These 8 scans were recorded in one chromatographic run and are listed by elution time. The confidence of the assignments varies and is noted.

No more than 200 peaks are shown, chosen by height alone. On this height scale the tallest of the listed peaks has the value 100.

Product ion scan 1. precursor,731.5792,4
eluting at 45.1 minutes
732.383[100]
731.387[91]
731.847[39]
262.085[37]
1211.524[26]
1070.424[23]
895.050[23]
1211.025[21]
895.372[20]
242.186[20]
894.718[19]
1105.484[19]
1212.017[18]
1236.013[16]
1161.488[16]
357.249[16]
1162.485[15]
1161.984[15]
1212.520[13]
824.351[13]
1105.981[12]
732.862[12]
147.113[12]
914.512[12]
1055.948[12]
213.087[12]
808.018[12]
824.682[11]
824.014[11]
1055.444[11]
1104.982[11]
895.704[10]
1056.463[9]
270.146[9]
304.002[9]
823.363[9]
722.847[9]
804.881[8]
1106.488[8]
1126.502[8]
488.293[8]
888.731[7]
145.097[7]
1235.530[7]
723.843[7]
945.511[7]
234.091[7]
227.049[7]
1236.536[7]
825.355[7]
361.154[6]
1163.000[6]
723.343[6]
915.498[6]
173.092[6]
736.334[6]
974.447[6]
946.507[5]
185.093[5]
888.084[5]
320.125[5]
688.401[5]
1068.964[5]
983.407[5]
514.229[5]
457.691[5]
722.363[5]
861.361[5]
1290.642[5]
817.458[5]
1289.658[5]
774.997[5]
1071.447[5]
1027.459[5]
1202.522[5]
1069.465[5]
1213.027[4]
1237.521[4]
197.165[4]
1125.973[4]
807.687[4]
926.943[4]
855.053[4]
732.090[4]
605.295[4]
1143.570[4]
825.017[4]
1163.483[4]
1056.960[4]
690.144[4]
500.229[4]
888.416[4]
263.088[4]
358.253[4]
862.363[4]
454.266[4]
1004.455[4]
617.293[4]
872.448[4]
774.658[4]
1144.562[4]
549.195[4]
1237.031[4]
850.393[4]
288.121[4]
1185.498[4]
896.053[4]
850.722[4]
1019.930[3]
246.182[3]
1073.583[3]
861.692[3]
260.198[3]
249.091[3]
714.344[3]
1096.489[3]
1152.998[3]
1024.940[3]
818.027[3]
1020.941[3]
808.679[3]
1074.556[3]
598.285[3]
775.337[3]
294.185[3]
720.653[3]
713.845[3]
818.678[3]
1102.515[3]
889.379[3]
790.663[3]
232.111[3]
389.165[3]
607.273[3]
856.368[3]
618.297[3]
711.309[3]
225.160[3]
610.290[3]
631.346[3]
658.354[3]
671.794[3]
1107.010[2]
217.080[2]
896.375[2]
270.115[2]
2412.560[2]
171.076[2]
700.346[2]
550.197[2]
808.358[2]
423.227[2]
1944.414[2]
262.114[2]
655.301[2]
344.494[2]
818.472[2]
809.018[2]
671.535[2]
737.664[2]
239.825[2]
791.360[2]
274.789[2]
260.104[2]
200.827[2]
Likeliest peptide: none found
Part of the spectrum fits: TADTQQETVMPLK (2+, m/z 731.37): y1 147.113, b2 173.092, y2 260.198, b3 288.121, y3 357.249, b4 389.165, y4 488.293, y6 688.401, y8 945.511, b9 974.447, b10 1105.484

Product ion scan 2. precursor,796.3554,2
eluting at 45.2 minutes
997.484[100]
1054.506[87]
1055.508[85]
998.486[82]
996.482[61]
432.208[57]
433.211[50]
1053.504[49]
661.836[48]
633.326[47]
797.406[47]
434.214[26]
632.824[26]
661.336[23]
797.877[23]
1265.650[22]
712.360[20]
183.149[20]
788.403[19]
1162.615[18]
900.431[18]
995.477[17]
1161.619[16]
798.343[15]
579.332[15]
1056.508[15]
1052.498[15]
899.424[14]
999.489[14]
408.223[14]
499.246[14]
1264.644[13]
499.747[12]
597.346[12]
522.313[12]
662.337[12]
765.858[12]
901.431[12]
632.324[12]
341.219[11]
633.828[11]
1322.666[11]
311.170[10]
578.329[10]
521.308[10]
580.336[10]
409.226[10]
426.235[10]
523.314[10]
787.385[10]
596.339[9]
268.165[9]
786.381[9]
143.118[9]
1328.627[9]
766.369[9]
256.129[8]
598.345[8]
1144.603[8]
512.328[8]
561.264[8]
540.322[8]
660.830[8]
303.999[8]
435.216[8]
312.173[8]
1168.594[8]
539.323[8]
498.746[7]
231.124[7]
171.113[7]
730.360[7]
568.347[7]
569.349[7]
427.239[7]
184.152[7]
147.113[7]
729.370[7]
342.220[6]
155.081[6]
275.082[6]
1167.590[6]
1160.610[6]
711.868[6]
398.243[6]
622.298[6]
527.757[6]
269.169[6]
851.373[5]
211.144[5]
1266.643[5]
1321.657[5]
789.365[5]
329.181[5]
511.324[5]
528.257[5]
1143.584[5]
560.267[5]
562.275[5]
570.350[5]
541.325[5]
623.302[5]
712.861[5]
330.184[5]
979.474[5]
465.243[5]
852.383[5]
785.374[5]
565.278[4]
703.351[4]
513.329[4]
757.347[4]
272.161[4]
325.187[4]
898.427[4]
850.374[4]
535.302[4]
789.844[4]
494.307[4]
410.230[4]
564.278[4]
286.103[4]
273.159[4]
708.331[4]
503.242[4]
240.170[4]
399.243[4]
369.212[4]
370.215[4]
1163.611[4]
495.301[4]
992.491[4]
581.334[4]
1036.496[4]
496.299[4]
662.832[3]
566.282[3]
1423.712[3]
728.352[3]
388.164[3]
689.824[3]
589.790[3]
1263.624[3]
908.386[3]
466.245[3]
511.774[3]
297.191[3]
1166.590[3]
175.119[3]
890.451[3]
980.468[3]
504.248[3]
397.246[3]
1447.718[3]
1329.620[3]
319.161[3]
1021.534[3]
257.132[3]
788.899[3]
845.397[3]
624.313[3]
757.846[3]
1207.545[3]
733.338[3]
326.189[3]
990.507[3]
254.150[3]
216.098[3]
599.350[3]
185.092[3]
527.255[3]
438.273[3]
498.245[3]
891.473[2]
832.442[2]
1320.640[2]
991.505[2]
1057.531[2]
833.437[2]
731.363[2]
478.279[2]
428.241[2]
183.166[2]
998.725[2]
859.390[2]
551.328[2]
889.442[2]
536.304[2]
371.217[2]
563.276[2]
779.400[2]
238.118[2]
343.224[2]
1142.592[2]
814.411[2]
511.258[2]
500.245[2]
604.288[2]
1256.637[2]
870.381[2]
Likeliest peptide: unknown

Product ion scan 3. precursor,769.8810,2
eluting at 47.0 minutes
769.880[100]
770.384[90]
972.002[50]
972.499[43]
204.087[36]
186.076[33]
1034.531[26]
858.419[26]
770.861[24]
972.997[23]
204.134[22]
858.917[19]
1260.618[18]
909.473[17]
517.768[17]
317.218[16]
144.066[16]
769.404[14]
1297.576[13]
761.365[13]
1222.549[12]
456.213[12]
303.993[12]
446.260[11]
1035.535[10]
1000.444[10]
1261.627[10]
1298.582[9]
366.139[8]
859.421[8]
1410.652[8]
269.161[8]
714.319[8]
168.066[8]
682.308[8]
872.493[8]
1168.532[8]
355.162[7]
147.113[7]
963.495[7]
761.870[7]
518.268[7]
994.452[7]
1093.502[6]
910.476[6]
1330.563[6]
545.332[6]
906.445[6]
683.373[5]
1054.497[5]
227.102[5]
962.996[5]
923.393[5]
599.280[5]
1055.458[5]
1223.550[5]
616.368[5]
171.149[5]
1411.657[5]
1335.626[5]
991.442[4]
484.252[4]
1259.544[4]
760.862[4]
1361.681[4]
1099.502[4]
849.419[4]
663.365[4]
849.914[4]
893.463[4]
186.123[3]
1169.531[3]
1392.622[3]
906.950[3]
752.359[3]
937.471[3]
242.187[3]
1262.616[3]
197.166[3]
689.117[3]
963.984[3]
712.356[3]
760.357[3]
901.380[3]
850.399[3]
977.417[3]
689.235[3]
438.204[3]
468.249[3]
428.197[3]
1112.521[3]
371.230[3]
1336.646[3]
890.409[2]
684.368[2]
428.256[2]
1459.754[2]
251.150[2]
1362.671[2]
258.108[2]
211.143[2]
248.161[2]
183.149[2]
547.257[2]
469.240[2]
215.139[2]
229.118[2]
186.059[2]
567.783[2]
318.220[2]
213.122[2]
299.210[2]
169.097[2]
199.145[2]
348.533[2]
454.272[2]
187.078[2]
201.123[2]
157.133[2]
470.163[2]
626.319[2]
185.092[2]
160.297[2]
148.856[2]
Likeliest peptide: unassigned

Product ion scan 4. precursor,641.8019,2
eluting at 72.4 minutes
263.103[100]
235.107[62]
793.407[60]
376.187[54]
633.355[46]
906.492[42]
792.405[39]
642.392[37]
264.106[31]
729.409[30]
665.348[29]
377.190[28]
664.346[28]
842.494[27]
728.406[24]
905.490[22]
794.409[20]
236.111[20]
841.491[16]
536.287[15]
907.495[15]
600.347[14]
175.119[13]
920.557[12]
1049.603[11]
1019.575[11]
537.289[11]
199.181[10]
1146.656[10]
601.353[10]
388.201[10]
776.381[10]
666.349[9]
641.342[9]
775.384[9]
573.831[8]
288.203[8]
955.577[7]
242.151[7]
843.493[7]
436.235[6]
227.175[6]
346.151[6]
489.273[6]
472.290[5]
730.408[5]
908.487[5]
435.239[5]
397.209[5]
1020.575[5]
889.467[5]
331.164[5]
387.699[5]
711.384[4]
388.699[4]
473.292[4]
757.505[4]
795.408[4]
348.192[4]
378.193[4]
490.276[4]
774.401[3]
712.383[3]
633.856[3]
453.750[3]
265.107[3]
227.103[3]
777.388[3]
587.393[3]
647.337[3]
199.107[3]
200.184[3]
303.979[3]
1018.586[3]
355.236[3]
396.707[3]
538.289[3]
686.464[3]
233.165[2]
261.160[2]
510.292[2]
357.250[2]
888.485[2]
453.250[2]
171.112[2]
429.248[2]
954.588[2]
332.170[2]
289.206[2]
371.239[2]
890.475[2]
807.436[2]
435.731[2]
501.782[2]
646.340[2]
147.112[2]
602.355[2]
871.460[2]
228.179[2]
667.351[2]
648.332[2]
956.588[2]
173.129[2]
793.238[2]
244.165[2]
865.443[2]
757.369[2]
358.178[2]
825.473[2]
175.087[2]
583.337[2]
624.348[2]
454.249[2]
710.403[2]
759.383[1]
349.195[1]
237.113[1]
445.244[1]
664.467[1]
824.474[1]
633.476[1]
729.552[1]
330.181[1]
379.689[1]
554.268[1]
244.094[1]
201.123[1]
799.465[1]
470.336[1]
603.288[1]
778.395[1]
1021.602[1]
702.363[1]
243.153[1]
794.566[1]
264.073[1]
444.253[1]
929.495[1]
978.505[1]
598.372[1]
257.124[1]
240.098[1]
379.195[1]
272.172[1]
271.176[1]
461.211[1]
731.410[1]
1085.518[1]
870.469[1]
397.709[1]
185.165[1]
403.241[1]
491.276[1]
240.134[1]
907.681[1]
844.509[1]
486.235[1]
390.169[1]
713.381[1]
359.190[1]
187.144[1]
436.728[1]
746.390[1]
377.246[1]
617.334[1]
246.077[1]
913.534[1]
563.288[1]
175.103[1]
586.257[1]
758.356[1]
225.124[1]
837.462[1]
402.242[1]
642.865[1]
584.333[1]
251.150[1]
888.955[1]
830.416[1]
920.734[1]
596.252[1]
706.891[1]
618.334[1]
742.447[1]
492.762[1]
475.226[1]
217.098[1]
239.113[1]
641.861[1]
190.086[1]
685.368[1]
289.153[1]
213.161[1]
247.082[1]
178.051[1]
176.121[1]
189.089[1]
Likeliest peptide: no peptide assigned
Part of the spectrum fits: DFLLQQTM(ox)LR (2+, m/z 640.84): y1 175.119, b2 263.103, y2 288.203, b3 376.187, y3 435.239, b4 489.273, y4 536.287, y5 664.346, y6 792.405, y7 905.490

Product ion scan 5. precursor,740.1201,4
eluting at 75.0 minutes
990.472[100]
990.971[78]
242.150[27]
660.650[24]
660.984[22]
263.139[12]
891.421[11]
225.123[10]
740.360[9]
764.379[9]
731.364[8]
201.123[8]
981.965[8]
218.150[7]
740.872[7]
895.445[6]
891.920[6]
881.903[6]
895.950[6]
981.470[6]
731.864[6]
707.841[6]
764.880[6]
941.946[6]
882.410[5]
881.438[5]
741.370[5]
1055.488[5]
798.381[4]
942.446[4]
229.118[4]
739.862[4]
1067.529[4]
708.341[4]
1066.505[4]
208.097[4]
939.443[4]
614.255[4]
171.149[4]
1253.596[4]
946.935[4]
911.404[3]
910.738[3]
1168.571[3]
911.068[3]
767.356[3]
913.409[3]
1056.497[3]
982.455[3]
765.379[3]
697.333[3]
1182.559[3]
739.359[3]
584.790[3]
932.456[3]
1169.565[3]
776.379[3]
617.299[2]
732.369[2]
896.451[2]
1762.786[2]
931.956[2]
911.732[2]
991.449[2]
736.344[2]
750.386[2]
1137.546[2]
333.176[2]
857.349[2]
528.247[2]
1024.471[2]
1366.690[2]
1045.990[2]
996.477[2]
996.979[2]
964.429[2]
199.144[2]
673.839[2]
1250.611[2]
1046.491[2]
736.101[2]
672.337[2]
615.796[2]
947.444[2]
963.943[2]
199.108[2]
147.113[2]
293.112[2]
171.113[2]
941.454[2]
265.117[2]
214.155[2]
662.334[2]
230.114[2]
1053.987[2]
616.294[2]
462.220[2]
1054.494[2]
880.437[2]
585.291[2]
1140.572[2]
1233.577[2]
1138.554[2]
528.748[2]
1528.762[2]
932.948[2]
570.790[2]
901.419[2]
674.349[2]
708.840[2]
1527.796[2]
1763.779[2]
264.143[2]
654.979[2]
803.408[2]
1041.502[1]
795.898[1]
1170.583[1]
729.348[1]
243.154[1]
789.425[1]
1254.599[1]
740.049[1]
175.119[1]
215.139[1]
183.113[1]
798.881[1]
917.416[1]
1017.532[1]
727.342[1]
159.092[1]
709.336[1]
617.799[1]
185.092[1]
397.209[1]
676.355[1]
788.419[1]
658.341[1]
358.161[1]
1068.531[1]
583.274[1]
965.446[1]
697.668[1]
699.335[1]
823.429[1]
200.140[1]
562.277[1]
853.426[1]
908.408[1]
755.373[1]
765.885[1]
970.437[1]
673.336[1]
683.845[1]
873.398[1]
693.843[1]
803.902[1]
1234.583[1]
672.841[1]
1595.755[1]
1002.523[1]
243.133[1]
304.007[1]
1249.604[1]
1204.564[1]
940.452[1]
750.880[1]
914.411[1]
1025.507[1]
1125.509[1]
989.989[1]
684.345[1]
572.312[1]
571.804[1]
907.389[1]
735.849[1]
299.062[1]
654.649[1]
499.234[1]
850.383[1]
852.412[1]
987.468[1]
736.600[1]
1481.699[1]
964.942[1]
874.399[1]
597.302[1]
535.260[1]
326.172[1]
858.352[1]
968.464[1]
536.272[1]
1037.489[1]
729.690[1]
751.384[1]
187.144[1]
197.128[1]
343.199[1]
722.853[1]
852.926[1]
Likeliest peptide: VVGGRENGGDNLPSPTGSGDRPLPDHIPF - 90%
Matched intensity: 9% | Backbone bonds with an ion: 6 of 28 | Taxon: Bos taurus
Peak labels:
171.149  a2
199.144  b2
263.139  y2
264.143  y2+i
462.220  b10-18^2
528.247  b11^2
528.748  b11^2+i
584.790  b12^2
585.291  b12^2+i
597.302  y17^3
803.408  y15^2
803.902  y15^2+i
895.445  y17^2
895.950  y17^2+i
896.451  y17^2+2i
941.454  b10
1037.489  b11-18
1055.488  b11
1056.497  b11+i
1140.572  a12
1168.571  b12
1169.565  b12+i

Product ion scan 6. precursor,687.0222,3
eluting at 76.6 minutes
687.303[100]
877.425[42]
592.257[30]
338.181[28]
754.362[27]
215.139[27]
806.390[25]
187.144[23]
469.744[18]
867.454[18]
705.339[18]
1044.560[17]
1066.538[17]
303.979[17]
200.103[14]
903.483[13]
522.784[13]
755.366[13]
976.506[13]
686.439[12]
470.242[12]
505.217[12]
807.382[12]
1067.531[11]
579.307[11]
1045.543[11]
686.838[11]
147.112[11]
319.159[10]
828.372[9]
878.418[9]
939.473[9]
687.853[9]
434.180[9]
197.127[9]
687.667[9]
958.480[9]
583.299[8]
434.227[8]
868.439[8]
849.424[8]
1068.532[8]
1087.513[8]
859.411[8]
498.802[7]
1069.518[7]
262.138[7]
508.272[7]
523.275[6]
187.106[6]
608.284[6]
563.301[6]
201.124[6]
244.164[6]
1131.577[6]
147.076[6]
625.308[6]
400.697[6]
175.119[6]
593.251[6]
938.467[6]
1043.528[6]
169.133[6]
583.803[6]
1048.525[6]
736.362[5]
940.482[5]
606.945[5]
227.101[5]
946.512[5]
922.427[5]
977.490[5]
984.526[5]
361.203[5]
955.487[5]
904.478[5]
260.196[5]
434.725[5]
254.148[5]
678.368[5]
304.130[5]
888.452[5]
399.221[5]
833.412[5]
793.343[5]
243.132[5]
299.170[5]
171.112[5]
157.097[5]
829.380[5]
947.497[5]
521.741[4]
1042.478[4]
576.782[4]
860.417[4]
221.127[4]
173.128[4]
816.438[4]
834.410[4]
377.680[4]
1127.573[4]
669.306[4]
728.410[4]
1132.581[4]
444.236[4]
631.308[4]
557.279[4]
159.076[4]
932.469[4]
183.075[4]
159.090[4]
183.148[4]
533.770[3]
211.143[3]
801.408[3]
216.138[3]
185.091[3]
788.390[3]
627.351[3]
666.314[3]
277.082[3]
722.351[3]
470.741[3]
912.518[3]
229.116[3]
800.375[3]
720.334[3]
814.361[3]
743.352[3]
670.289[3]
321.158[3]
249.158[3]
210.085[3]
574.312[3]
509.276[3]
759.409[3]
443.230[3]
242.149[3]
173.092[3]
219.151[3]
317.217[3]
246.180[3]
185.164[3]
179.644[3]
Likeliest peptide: no confident match

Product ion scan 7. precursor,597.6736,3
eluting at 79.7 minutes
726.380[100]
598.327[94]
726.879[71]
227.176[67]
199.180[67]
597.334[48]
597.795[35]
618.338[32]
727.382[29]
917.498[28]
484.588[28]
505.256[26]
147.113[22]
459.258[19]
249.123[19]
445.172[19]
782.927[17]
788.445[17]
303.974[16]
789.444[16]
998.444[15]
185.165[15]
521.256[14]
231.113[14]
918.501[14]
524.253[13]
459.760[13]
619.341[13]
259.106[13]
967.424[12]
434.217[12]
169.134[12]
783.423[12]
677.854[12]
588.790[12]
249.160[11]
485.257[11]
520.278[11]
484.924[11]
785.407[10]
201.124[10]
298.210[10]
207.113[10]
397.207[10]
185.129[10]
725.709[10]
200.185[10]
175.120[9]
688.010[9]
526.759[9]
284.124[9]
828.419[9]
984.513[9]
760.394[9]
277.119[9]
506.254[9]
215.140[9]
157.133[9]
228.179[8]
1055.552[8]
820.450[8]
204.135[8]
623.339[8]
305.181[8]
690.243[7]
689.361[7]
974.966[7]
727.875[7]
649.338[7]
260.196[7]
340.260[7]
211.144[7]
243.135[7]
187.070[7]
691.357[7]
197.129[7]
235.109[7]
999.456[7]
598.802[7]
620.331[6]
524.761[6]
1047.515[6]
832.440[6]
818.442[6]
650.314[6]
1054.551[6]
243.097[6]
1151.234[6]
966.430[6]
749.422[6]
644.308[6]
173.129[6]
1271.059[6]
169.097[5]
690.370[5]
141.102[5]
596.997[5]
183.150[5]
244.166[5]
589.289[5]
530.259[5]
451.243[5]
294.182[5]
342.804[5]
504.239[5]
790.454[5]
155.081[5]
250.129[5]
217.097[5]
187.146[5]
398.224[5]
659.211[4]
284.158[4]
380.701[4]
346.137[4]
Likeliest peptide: unidentified

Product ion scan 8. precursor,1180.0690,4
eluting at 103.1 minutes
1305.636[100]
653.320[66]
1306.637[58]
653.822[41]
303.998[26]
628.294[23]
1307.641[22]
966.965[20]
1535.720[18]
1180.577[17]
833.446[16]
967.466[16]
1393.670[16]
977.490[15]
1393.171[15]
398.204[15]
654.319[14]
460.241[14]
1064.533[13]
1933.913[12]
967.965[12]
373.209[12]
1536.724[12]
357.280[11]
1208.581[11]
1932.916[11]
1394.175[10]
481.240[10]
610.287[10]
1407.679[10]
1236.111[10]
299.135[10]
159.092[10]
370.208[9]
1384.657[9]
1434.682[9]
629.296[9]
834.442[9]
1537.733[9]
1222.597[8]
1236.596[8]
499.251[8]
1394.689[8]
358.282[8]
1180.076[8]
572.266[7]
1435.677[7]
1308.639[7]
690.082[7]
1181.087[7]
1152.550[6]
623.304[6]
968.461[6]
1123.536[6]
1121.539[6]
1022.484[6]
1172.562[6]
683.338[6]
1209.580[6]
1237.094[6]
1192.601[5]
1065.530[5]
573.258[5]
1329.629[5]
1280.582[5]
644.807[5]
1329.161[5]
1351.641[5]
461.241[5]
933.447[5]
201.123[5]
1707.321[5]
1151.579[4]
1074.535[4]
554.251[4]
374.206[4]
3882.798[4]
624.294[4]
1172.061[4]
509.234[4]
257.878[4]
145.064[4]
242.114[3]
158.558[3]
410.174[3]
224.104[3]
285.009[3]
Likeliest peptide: no reliable match

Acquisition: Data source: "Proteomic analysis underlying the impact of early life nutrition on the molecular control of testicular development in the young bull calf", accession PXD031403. Sampled organism(s): Bos taurus. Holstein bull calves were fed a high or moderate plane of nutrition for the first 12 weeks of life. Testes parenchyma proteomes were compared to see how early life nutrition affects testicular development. The sample: material: testes parenchyma. Proteins were subjected to digestion with trypsin. Measured on Q Exactive (HCD).